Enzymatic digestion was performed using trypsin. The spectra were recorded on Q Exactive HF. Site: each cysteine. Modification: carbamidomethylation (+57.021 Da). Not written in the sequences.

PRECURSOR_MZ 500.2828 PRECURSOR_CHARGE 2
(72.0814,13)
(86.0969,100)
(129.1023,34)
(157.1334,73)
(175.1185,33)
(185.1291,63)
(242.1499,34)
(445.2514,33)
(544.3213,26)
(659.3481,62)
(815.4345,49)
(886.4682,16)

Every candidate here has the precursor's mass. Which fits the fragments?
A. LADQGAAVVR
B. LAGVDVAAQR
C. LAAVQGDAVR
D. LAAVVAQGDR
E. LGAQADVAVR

Answer: B
Matched fragment ions of the b and y series: 4 for A, 8 for B, 4 for C, 4 for D and 3 for E.

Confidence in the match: near certain
Annotation: Imm-V at 72.0814, Imm-L/I at 86.0969, a2 at 157.1334, y1 at 175.1185, b2 at 185.1291, b3 at 242.1499, y4 at 445.2514, y5 at 544.3213, y6 at 659.3481, y8 at 815.4345, y9 at 886.4682